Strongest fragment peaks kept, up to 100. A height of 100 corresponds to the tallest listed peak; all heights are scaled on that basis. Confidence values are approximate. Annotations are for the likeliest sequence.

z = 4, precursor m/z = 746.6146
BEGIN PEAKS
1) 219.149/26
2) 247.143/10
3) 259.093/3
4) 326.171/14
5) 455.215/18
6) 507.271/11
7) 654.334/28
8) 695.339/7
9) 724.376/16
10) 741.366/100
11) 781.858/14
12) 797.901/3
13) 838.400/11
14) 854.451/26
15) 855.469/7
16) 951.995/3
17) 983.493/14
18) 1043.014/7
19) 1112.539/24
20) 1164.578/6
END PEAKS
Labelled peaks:
ion	m/z
y4	507.27
y5	654.33
y6	741.37
y7	854.45
y8	983.49
y9	1112.54
b2	247.14
b16++	781.86
b17++	838.40
a2	219.15
int EE	259.09
int DLP	326.17
int PVEE	455.22
Candidate sequences:
  FVAGGNQSGEDKAVSDLPVEEISFNFAR 90%
Modifications: none; Chemical formula: C131H199N35O45; Calculated mass: 2982.4359 Da; Backbone bonds with an ion: 9 of 27; Precursor neutral mass: 2982.429 Da; Order taken from the database: F1-V2, A3-D16, P18-V19, N25-R28

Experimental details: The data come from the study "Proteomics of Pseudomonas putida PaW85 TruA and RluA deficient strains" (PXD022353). Organism(s): Pseudomonas putida KT2440. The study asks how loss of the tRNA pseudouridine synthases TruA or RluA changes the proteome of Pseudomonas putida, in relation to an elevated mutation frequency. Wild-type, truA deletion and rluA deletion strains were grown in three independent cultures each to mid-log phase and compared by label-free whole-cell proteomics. Sample conditions: strain: PaW85 (KT2440 isogenic); material: whole cells; genotype: rluA deletion; medium: M9 glucose + casamino acids; time: mid-log phase. The enzyme used for digestion was trypsin. Measurements were performed with LTQ Orbitrap XL as the instrument.